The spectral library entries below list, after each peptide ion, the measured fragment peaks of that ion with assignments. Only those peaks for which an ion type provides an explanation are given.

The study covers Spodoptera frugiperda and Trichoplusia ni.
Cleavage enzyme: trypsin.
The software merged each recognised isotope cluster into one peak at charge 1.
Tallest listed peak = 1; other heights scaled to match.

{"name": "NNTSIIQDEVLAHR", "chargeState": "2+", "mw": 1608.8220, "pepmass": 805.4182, "Mz": [1381.740,1280.696,1193.658,1080.578,967.493,949.481,839.435,724.410,595.375,512.247,496.300,417.174,399.161,383.215,330.141,312.179,312.133,229.093,212.066,175.120], "abundance": [0.23,0.56,0.28,1.00,0.67,0.04,0.35,0.23,0.03,0.12,0.12,0.04,0.28,0.11,0.11,0.07,0.07,0.32,0.09,0.24], "assignment": ["y(12)","y(11)","y(10)","y(9)","y(8)","y(8)-H2O","y(7)","y(6)","y(5)","b(5)-H2O","y(4)","b(4)","b(4)-H2O","y(3)","b(3)","y(2)","b(3)-H2O","b(2)","b(2)-NH3","y(1)"]}
Estimated probability: 0.99

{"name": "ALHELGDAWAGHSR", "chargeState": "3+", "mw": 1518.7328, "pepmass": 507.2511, "Mz": [807.403,736.369,713.356,527.267,456.232,451.222,348.664,322.190,264.136,228.621,200.105,175.119,159.092,157.133], "abundance": [0.43,0.26,0.11,1.00,0.68,0.07,0.07,0.11,0.07,0.07,0.06,0.08,0.72,0.06], "assignment": ["b(8)","b(7)","y(6)","y(5)","y(4)","b(4)","y(6)-NH3++","b(3)","y(5)++","y(4)++","y(3)++","y(1)","immonium W","a(2)"]}
Estimated probability: 0.99

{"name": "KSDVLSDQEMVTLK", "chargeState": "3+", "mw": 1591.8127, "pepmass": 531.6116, "Mz": [1050.515,1032.496,1002.476,963.475,873.432,848.451,831.431,830.442,745.375,720.397,702.386,630.347,612.338,591.354,543.314,515.317,460.315,430.230,402.235,361.245,332.164,302.137,260.197,203.066,147.113,130.086,129.103], "abundance": [0.15,0.11,0.28,0.18,0.19,0.20,0.50,0.27,0.37,0.93,0.15,0.29,0.11,0.95,0.66,0.16,0.53,1.00,0.13,0.63,0.11,0.10,0.25,0.17,0.31,0.12,0.21], "assignment": ["y(9)","y(9)-H2O","b(9)","y(8)","b(8)","y(7)","y(7)-NH3","y(7)-H2O","b(7)","y(6)","y(6)-H2O","b(6)","b(6)-H2O","y(5)","b(5)","a(5)","y(4)","b(4)","a(4)","y(3)","int MVT","int SDV","y(2)","int SD","y(1)","y(1)-NH3","y(1)-H2O"]}
Estimated probability: 0.99

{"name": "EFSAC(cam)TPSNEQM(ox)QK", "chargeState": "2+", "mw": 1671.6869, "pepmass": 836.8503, "Mz": [1396.569,1238.519,1174.511,1078.481,1014.483,977.436,960.417,913.438,880.385,793.354,679.319,556.235,489.220,435.185,422.210,417.177,364.148,346.140,277.120,259.108,257.161,249.123,232.076,159.077,133.044], "abundance": [0.04,0.19,0.08,0.26,0.20,1.00,0.04,0.57,0.05,0.04,0.04,0.04,0.05,0.03,0.11,0.15,0.04,0.24,0.12,0.16,0.03,0.26,0.03,0.04,0.05], "assignment": ["y(12)","y(10)","y(10)-CH4SO","y(9)","y(9)-CH4SO","y(8)","y(8)-NH3","y(8)-CH4SO","y(7)","y(6)","y(5)","int PSNEQ","y(8)++","b(4)","y(3)","b(4)-H2O","b(3)","b(3)-H2O","b(2)","b(2)-H2O","y(2)-H2O","a(2)","int AC(cam)","int SA","immonium C(cam)"]}
Estimated probability: 0.99